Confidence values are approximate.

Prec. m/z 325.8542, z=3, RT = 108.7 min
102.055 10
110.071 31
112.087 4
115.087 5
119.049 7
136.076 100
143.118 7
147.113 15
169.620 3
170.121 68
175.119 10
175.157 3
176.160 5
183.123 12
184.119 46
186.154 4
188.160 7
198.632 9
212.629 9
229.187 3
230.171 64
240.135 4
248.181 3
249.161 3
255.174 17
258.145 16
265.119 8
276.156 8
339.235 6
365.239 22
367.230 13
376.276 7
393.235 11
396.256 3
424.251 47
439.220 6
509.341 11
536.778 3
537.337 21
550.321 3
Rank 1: [TMT6plex]-HGLGYSL
Match probability: 0.55
Ion assignments:
110.071 → immonium H
136.076 → immonium Y
184.119 → b(1)++
212.629 → b(2)++
230.171 → tag ion
339.235 → a(1)
367.230 → b(1)
396.256 → a(2)
424.251 → b(2)
439.220 → y(4)
509.341 → a(3)
537.337 → b(3)

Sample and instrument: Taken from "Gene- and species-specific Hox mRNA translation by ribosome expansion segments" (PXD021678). Sample origin: Mus musculus. Recorded for this sample: strain: C3H/10T1/2; material: cell lysate; extract: 4xS1m aptamer RNA pulldown, RNase A eluate. Proteins were subjected to digestion with trypsin. The mass spectrometer used was LTQ Orbitrap Elite, with HCD as the fragmentation method.